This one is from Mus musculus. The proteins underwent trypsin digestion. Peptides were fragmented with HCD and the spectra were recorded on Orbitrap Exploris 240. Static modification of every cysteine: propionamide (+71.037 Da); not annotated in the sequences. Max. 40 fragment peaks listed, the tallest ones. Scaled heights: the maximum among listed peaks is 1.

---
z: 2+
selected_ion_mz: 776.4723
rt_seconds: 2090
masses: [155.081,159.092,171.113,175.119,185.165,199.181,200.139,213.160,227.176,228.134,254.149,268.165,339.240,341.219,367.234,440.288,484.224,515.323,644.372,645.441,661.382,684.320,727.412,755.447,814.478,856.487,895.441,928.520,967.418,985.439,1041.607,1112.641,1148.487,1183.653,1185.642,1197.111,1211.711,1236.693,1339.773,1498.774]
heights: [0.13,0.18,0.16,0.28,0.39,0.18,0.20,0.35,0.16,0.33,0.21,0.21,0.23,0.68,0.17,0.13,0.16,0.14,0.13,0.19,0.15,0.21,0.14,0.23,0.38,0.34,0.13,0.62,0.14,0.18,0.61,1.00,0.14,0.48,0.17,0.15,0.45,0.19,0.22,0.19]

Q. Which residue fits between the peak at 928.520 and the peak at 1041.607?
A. The interval measures 113.087 and matches leucine or isoleucine (L/I), residue mass 113.084.

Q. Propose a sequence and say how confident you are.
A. IVQVALNGLENILR
Certainty: 90%

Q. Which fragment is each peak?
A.
171.11: int. VA
175.12: y1
185.17: a2
199.18: int. IL-CO
200.14: int. VQ-CO
213.16: b2
227.18: int. IL
228.13: int. VQ
341.22: b3
440.29: b4
644.37: y5
661.38: y12-H2O 2+
814.48: y7
928.52: y8
1041.61: y9
1112.64: y10
1211.71: y11
1339.77: y12